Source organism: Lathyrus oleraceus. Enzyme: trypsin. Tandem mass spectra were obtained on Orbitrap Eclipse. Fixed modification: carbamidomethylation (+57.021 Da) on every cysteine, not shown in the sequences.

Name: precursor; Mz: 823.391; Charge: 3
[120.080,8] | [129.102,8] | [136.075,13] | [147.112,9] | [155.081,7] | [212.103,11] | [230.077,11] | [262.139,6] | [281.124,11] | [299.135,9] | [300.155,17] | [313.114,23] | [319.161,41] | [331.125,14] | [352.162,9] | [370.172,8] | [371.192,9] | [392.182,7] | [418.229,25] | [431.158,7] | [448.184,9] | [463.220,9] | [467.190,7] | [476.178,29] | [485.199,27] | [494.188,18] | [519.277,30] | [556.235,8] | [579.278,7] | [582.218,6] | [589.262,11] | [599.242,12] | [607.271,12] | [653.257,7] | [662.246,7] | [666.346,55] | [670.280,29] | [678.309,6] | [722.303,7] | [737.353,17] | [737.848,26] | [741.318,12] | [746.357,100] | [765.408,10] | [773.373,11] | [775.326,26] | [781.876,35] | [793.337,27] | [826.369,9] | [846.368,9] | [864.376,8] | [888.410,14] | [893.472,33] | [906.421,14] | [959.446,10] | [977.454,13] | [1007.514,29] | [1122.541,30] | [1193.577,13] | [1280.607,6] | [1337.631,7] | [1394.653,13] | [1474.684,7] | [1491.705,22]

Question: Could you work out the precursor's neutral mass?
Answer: Mass (neutral) 2467.151 Da, computed as (m/z − 1.00728) × 3.

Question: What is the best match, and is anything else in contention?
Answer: DGGTYIDAIAPGGSADNAGVFTVGDK (0.99)

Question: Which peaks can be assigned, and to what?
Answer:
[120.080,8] immonium F | [129.102,8] y(1)-H2O | [136.075,13] immonium Y | [147.112,9] y(1) | [155.081,7] int(PG) | [212.103,11] int(PGG) | [230.077,11] b(3) | [262.139,6] y(2) | [281.124,11] ? | [299.135,9] int(PGGS) | [300.155,17] int(IDA) | [313.114,23] b(4)-H2O | [319.161,41] y(3) | [331.125,14] b(4) | [352.162,9] ? | [370.172,8] int(PGGSA) | [371.192,9] int(DAIA) | [392.182,7] int(YID) | [418.229,25] y(4) | [431.158,7] ? | [448.184,9] ? | [463.220,9] int(YIDA) | [467.190,7] ? | [476.178,29] b(5)-H2O | [485.199,27] int(PGGSAD) | [494.188,18] b(5) | [519.277,30] y(5) | [556.235,8] ? | [579.278,7] a(6) | [582.218,6] ? | [589.262,11] b(6)-H2O | [599.242,12] ? | [607.271,12] b(6) | [653.257,7] ? | [662.246,7] ? | [666.346,55] y(6) | [670.280,29] ? | [678.309,6] ? | [722.303,7] b(7) | [737.353,17] y(16)-H2O^2 | [737.848,26] y(16)-NH3^2 | [741.318,12] ? | [746.357,100] y(16)^2 | [765.408,10] y(7) | [773.373,11] ? | [775.326,26] b(8)-H2O | [781.876,35] y(17)^2 | [793.337,27] b(8) | [826.369,9] ? | [846.368,9] ? | [864.376,8] ? | [888.410,14] b(9)-H2O | [893.472,33] y(9) | [906.421,14] b(9) | [959.446,10] b(10)-H2O | [977.454,13] b(10) | [1007.514,29] y(10) | [1122.541,30] y(11) | [1193.577,13] y(12) | [1280.607,6] y(13) | [1337.631,7] y(14) | [1394.653,13] y(15) | [1474.684,7] y(16)-NH3 | [1491.705,22] y(16)